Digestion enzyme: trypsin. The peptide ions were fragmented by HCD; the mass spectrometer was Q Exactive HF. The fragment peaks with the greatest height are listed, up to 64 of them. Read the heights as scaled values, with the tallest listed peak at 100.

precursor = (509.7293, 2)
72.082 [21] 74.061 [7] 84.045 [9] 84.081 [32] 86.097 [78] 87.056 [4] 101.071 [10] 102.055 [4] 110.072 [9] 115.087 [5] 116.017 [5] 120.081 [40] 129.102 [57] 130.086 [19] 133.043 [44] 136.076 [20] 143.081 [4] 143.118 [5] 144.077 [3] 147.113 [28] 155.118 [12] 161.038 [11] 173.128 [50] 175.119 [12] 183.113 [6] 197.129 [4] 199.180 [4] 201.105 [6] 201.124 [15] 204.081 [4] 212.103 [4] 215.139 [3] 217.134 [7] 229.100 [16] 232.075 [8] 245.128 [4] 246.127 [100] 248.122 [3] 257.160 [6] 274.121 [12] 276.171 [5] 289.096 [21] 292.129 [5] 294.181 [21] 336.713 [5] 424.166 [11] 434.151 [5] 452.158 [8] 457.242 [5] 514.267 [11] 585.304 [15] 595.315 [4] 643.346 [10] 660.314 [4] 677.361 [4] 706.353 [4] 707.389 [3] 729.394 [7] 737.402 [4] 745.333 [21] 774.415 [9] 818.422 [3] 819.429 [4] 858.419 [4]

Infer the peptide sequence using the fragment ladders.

Neutral precursor mass: 1017.444 Da, from m/z 509.7293 at charge 2+.

Series: y; read from: C-terminus; start: water plus a proton (19.018):
y1 147.113: +128.095 = K
y2 294.181: +147.068 = F
y3 457.242: +163.061 = Y
y4 514.267: +57.025 = G
y5 585.304: +71.037 = A
y6 745.333: +160.029 = C(+57.02)
y7 858.419: +113.086 = L/I
Intact peptide (MH+) less the final y ion: 160.03 = C(+57.02)

b ladder, read from the N-terminal end, beginning with a proton (1.007):
b2 274.121: +273.114 = a gap that fits C(+57.02) + L/I, or S + W (order open)
b3 434.151: +160.030 = C(+57.02)

Calculated mass 1017.441 Da; matched peptide C[Carbamidomethyl]LC[Carbamidomethyl]AGYFK. The mass differences alone cannot distinguish L from I.

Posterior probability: 99%
Peaks accounted for: 84.08 -> imm K-NH3, 86.10 -> imm L/I, 120.08 -> imm F, 129.10 -> y1-H2O, 130.09 -> y1-NH3, 133.04 -> a1, 136.08 -> imm Y, 147.11 -> y1, 204.08 -> internal C[Carbamidomethyl]A-CO, 232.08 -> internal C[Carbamidomethyl]A, 246.13 -> a2, 274.12 -> b2, 276.17 -> y2-H2O, 289.10 -> internal C[Carbamidomethyl]AG, 292.13 -> internal AGY, 294.18 -> y2, 434.15 -> b3, 452.16 -> internal C[Carbamidomethyl]AGY, 457.24 -> y3, 514.27 -> y4, 585.30 -> y5, 745.33 -> y6, 858.42 -> y7